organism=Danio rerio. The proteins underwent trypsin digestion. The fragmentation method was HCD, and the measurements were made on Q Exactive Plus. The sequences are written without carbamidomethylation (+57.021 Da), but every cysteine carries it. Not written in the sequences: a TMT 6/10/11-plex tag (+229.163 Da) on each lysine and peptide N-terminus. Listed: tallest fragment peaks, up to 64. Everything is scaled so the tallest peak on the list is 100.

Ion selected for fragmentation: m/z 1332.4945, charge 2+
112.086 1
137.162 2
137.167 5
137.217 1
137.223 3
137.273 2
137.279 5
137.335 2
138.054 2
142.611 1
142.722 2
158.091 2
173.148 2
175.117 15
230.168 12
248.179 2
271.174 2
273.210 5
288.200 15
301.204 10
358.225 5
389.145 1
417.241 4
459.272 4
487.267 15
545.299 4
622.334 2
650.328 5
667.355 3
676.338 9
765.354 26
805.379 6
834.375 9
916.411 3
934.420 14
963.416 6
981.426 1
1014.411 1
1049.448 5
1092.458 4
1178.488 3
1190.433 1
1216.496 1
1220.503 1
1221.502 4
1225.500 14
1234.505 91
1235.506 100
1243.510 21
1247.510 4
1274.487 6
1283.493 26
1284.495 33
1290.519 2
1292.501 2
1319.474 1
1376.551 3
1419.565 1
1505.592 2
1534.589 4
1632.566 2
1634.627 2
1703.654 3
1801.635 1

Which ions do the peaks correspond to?
y1 +R = 175.117, y2 +I = 288.200, y3 +E = 417.241, y4 +Q = 545.299, y5 +M = 676.338, y6 +E = 805.379, y7 +E = 934.420, y8 +D = 1049.448, y9 +E = 1178.488, b1 +A = 301.204, b2 +G = 358.225, b3 +E = 487.267, b4 +Y = 650.328, b5 +D = 765.354, b8 +S(+79.97)EE = 1190.433, b9 +E = 1319.474, y1-NH3 = 158.091, y2-NH3 = 271.174, y7-H2O = 916.411, y10-H3PO4 = 1247.510, y11-H3PO4 = 1376.551, y12-H3PO4 = 1505.592, y13-H3PO4 = 1634.627, y14-H3PO4 = 1801.635, b6-H3PO4 = 834.375, b7-H3PO4 = 963.416, b8-H3PO4 = 1092.458, b9-H3PO4 = 1221.502, b12-H3PO4 = 1632.566, a1 = 273.210, a3 = 459.272, a4 = 622.334, precursor-H3PO4 2+ = 1283.493, internal EMQ = 389.145, Imm-R-NH3 = 112.086, tag ion = 230.168

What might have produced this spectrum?
AGEYDS(+79.97)EEES(+79.97)EDEEMQEIR
Estimated probability: 0.99
Alternatives: -

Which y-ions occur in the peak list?
y1, y2, y3, y4, y5, y6, y7, y8 and y9.